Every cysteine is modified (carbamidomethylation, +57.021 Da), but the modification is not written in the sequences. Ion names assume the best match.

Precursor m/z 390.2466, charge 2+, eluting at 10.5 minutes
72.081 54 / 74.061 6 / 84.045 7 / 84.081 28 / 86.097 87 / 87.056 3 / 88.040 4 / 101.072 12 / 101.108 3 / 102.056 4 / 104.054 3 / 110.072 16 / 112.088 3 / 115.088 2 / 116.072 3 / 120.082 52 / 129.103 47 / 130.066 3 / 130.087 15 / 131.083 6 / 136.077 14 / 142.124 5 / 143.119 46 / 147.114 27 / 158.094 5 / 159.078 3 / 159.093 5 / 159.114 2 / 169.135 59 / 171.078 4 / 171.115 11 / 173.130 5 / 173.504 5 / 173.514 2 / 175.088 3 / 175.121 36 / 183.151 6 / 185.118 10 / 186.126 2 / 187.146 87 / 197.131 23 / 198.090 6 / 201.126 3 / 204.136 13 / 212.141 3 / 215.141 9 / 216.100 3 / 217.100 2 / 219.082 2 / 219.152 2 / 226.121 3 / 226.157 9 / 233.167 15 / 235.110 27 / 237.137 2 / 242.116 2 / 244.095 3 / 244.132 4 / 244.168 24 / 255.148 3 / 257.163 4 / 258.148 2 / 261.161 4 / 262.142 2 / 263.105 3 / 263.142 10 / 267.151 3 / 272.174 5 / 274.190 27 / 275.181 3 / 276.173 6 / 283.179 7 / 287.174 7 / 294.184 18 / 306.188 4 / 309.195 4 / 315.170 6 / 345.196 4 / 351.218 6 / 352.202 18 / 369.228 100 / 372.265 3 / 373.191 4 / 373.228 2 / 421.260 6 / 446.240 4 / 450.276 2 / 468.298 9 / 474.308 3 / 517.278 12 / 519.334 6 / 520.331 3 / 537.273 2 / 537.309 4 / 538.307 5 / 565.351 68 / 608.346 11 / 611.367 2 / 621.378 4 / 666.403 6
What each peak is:
175.121 → y1+
272.174 → y2+
369.228 → y3+
468.298 → y4+
565.351 → y5+
283.179 → y5++
215.141 → b2+
158.094 → y1-NH3+
255.148 → y2-NH3+
351.218 → y3-H2O+
352.202 → y3-NH3+
197.131 → b2-H2O+
294.184 → b3-H2O+
74.061 → a1+
187.146 → a2+
72.081 → imm(V)
86.097 → imm(L/I)
112.088 → imm(R-NH3)
Proposed peptide: TIPVPPR - almost certain, 99%
Cleavages seen: 5 of 6
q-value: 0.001
Protein match: Eukaryotic translation initiation factor 2 subunit gamma (GCD11, P32481)
Position in protein: 301-307
Taxon: Saccharomyces cerevisiae
Observed mass: 778.479 Da
Order taken from the database: T1-I2

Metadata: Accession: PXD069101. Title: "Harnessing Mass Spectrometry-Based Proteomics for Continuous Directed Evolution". The analysed material came from Saccharomyces cerevisiae. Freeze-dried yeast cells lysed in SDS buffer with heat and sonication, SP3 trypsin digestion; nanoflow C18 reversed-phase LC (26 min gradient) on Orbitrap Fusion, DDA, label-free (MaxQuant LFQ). The protease here was trypsin. Dissociation method: HCD.